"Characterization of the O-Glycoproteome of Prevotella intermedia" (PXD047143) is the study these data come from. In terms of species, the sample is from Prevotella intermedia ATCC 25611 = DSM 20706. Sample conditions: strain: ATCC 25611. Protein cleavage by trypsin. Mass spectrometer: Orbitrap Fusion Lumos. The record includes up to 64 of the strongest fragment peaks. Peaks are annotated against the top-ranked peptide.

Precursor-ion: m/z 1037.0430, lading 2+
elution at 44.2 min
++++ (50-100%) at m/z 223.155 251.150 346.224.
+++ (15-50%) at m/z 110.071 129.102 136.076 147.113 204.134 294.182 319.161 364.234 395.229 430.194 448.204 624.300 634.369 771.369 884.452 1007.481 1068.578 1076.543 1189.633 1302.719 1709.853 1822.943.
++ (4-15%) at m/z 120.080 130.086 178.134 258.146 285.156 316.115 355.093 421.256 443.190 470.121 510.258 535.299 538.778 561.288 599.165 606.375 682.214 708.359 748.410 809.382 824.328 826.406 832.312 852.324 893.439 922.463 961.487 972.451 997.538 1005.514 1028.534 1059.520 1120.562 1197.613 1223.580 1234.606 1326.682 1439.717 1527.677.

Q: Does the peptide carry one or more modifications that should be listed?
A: None.

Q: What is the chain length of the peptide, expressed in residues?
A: 18 amino acid residues.

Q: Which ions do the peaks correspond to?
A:
* 110.071 = H immonium
* 120.080 = F immonium
* 129.102 = y1-H2O
* 130.086 = y1-NH3
* 147.113 = y1
* 223.155 = a2
* 251.150 = b2
* 285.156 = int. IGN
* 294.182 = y2
* 346.224 = b3-H2O
* 364.234 = b3
* 395.229 = y3
* 421.256 = b4
* 443.190 = int. NQEA
* 510.258 = y4
* 535.299 = b5
* 538.778 = b10++
* 606.375 = a6
* 624.300 = y5
* 634.369 = b6
* 748.410 = b7
* 771.369 = y6
* 884.452 = y7
* 997.538 = y8
* 1005.514 = b9
* 1028.534 = precursor-NH3++
* 1059.520 = b10-NH3
* 1068.578 = y9
* 1076.543 = b10
* 1189.633 = b11
* 1197.613 = y10
* 1302.719 = b12
* 1439.717 = y12
* 1709.853 = y15
* 1822.943 = y16

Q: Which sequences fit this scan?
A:
  HLIGNVNQEAILFNDTFK (confidence 99%)

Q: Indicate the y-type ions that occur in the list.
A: y1, y2, y3, y4, y5, y6, y7, y8, y9, y10, y12, y15 and y16.